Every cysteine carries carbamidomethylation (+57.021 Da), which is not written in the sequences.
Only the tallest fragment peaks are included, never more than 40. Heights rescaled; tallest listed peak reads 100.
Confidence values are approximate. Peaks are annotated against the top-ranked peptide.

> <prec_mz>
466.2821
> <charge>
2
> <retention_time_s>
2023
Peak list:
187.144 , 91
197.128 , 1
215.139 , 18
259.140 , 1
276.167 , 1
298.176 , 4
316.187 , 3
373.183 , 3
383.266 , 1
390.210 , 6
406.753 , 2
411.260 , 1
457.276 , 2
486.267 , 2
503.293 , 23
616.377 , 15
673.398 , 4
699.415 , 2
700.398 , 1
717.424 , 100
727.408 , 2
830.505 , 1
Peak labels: 187.144 = a2+ | 197.128 = b2-H2O+ | 215.139 = b2+ | 259.140 = y2-NH3+ | 276.167 = y2+ | 298.176 = b3-H2O+ | 316.187 = b3+ | 373.183 = y3-NH3+ | 390.210 = y3+ | 406.753 = y7-H2O++ | 411.260 = b4-H2O+ | 457.276 = parent-H2O++ | 486.267 = y4-NH3+ | 503.293 = y4+ | 616.377 = y5+ | 699.415 = y6-H2O+ | 700.398 = y6-NH3+ | 717.424 = y6+ | 830.505 = y7+
Sequence: TITLINTR
Probability correct: 99%
Other contenders: none
PTMs: none; Calculated monoisotopic mass: 930.5498 Da; Error: -0.2 ppm; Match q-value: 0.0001; Protein's organism: Chaetomium thermophilum; Observed mass: 930.550 Da; Order taken from the database: T7-R8

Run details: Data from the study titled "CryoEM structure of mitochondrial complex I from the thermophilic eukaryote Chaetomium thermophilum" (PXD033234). Organism: Thermochaetoides thermophila. Mitochondrial complex I was purified from the thermophilic fungus Chaetomium thermophilum for a cryo-EM structure study. A single proteomic run checks the protein composition of the purified complex. Sample details: material: purified mitochondrial complex I. Digest: trypsin. For these measurements the instrument was Orbitrap Fusion Lumos and fragmentation was done by HCD.